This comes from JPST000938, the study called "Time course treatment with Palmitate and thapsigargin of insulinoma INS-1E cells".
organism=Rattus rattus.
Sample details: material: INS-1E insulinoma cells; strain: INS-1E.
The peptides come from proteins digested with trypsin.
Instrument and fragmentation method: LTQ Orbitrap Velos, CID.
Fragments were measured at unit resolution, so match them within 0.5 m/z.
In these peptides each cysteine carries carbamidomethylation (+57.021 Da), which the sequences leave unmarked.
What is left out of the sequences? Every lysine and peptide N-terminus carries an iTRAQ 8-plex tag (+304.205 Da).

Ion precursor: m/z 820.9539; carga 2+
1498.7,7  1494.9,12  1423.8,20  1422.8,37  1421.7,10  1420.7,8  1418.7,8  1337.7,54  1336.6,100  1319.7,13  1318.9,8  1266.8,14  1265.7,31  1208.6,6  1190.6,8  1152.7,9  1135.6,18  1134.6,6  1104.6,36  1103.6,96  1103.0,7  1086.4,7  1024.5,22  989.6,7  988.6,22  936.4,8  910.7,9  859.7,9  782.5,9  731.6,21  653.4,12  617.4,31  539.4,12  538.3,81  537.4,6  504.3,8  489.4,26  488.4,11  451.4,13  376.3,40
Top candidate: ALQNQEDSK
Match confidence: 99%
Molecular formula: C55[13C]14H117N19[15N]2O24 | Share of listed intensity explained: 62% | Backbone bonds with an ion: 8 of 8 | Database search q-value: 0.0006 | From protein: G-patch domain and KOW motifs-containing protein (Gpkow, G3V8Z3) | Protein positions: 326-334 | Measured neutral mass: 1639.893 Da | Order not fixed by the main ion series: none
Explained peaks:
b7: 1103.6
y2: 538.3
b1: 376.3
b7+i: 1104.6
b3: 617.4
y8: 1265.7
b2: 489.4
b6: 988.6
y6: 1024.5
b4: 731.6
y7-NH3: 1135.6
y8+i: 1266.8
y1: 451.4
y3: 653.4
y2+i: 539.4
y7: 1152.7
b5: 859.7
y5: 910.7
y4: 782.5
b8: 1190.6
b6+i: 989.6
y7-H2O: 1134.6